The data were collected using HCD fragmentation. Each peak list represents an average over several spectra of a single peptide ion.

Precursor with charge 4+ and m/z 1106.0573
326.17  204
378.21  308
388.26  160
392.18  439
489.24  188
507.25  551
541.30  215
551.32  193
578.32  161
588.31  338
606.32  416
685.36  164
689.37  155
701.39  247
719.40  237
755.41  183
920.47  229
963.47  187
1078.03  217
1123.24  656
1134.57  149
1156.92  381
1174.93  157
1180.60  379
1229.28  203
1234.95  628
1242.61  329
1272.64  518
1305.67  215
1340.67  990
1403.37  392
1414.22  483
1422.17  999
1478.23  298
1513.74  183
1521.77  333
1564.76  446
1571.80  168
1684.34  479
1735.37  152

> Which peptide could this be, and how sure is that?
TLYEVLYATPEVSKFPVSELAEDQLNDESRELGFYLQK
Probability correct: 99%
Lower-ranked matches: none

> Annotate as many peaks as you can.
internal PEV: 326.17
b3: 378.21
y3: 388.26
internal YEV: 392.18
b4-18: 489.24
b4: 507.25
internal PEVSK: 541.30
y4: 551.32
a5: 578.32
b5-18: 588.31
b5: 606.32
y11^2: 685.36
b6-18: 701.39
b6: 719.40
y6: 755.41
y15^2: 920.47
y18^2: 1078.03
y29^3: 1123.24
y19^2: 1134.57
y30^3: 1156.92
y31^3: 1180.60
y32^3: 1234.95
y21^2: 1242.61
y33^3: 1272.64
y34^3: 1305.67
y23^2: 1340.67
y26^2: 1521.77
y29^2: 1684.34

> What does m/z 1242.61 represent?
The peak at m/z 1242.61 is the ion y21^2, which here means the last 21 residues (SELAEDQLNDESRELGFYLQK), charge 2+.